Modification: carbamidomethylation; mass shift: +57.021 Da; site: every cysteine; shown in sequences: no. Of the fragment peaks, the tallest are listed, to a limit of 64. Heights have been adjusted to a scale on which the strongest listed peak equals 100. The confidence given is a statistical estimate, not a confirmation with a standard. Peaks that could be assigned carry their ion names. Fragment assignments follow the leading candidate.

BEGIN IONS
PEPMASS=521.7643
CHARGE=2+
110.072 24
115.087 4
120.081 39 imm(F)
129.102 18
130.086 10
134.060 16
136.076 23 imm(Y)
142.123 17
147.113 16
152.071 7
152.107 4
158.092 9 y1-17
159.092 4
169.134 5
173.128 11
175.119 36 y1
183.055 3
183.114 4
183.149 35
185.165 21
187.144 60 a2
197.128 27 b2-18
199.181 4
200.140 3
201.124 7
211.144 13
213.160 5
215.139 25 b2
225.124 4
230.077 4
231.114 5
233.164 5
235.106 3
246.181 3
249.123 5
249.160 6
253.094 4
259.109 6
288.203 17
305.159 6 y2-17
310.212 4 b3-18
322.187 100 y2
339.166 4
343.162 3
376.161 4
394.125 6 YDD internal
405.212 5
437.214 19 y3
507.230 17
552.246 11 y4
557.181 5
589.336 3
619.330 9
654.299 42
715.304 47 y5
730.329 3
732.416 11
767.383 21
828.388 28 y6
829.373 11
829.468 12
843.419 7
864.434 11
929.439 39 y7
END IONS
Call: ITIYDDFR
Confidence: secure
Also possible: nothing close
Monoisotopic mass: 1041.5131 Da
Intensity explained: 51%
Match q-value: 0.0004
Precursor neutral mass: 1041.514 Da

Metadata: The study covers Spodoptera frugiperda and Trichoplusia ni. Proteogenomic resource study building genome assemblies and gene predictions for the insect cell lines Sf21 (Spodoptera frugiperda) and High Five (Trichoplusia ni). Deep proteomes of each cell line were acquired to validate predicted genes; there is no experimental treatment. Sample conditions: strain: Sf21; material: cells; extract: tryptic peptides, high pH reversed-phase prefractionated; method: MaxQuant Andromeda peak list, HCD FTMS. The peptides come from proteins digested with trypsin. The software merged each recognised isotope cluster into one peak at charge 1.